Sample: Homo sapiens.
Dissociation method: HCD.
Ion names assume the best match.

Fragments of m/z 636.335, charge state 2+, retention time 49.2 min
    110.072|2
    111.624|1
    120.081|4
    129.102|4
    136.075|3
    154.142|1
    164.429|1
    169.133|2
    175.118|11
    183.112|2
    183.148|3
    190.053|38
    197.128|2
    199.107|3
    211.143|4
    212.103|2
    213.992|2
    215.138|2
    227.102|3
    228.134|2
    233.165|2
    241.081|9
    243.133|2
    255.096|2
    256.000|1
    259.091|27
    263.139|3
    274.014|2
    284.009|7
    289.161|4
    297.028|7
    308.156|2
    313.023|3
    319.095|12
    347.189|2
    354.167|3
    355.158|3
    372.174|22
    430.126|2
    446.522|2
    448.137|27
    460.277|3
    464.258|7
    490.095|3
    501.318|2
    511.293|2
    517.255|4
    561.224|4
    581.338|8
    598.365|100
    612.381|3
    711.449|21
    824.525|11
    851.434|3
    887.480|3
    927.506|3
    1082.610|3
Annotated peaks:
598.365  y5
190.053  b1
448.137  b3
259.091  internal EE
372.174  internal EEL
711.449  y6
319.095  b2
175.118  y1
824.525  y7
241.081  internal EE-H2O
581.338  y5-NH3
561.224  b4
211.143  internal IP
289.161  y2
354.167  internal EEL-H2O
1082.610  y9
183.148  internal IP-CO
430.126  b3-H2O
255.096  b2-CH4SO
215.138  internal EL-CO
243.133  internal EL
501.318  y4
Assignment: [+42.0106]-M[+15.9949]EELIPLVNR
Assignment confidence: confident, 99%
PTMs: acetylation on the N-terminus and oxidation on M1
Chemical formula: C55H94N14O18S
Calculated monoisotopic mass: 1270.6591 Da
Share of listed intensity explained: 76%
Bond coverage: 8 of 9
Measured neutral mass: 1270.655 Da